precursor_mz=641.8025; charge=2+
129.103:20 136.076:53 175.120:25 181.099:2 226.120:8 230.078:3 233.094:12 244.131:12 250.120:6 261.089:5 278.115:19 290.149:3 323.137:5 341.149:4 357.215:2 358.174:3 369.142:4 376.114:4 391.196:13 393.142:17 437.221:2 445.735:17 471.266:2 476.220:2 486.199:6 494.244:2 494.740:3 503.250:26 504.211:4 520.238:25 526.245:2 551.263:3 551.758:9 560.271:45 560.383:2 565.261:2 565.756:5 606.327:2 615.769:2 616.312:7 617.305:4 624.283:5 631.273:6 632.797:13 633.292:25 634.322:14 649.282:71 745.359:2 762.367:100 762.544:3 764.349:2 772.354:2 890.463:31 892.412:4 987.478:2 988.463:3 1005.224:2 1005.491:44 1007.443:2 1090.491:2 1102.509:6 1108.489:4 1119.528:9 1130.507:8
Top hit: YNDKLEETDR - very high, 99%
Elemental formula: C53H83N15O22 | Calculated monoisotopic mass: 1281.5837 Da | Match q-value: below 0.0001 | From protein: succinate dehydrogenase (DEACI_2530, A0A8S0X5Q6) | Residues: 465-474 | Taxon: Acididesulfobacillus acetoxydans | Observed mass: 1281.590 Da | Order not shown by the fragments: none
Annotation: 762.367 [y6], 649.282 [y5], 136.076 [Y immonium], 560.271 [y9^2+], 1005.491 [y8], 890.463 [y7], 503.250 [y8^2+], 175.120 [y1], 520.238 [y4], 633.292 [precursor-17^2+], 278.115 [b2], 445.735 [y7^2+], 393.142 [b3], 634.322 [b5], 391.196 [y3], 632.797 [precursor-18^2+], 244.131 [DK internal], 1119.528 [y9], 551.758 [y9-17^2+], 616.312 [b5-18], 631.273 [y5-18], 250.120 [a2], 1102.509 [y9-17], 261.089 [b2-17], 504.211 [b4-17], 1108.489 [b9], 376.114 [b3-17], 892.412 [b7], 358.174 [NDK internal], 230.078 [ND internal], 494.740 [y8-17^2+], 988.463 [y8-17], 290.149 [y2], 551.263 [y9-18^2+], 494.244 [y8-18^2+], 606.327 [a5], 437.221 [y7-17^2+], 987.478 [y8-18], 745.359 [b6-18], 357.215 [DKL internal]

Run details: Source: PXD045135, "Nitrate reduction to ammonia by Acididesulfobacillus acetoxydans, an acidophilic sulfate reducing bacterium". The sample is from Acididesulfobacillus acetoxydans. Experimental condition: strain: DSM 29876; material: cells; medium: anoxic basal medium with glycerol and yeast extract; time: mid-exponential phase; treatment: nitrate as electron acceptor (20 mM nitrate). Proteolysis was carried out with trypsin. Instrument = Orbitrap Exploris 480; fragmentation = HCD.